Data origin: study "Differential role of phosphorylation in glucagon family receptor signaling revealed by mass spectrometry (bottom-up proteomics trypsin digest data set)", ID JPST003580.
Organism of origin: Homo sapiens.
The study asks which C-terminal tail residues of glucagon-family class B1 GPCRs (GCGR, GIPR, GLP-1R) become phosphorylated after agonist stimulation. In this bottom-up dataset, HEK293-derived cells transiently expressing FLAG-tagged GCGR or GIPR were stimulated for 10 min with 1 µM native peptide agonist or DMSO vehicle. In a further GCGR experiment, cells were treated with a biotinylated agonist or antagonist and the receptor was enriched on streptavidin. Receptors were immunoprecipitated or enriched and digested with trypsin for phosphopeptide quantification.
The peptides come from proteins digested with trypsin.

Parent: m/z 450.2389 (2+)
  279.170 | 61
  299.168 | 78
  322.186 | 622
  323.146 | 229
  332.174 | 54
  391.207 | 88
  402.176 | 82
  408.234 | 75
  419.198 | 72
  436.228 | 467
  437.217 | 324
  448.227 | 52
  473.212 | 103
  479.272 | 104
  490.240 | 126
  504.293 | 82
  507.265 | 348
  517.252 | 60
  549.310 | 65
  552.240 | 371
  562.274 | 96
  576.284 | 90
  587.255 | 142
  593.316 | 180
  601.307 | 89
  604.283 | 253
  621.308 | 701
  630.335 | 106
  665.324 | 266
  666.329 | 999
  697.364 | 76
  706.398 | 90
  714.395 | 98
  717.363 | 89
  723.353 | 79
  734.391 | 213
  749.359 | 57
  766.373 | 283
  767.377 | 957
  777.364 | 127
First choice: NAIHANLF
Estimated confidence: 0.99
Close rivals: -
Modified residues: none
Calculated mass: 898.4661 Da
Explained intensity: 47%
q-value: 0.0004
Species: Homo sapiens
Observed mass: 898.463 Da
Peptide ends: one end was not made by the enzyme
Residues whose order the peaks leave open: N1-A2
Interpreted peaks:
mz,ion
279.170,y2
601.307,y5
714.395,y6
299.168,b3
436.228,b4
507.265,b5
621.308,b6
734.391,b7
697.364,y6-17
419.198,b4-17
490.240,b5-17
604.283,b6-17
717.363,b7-17
408.234,a4
479.272,a5
593.316,a6
706.398,a7
322.186,internal AIH
323.146,internal HAN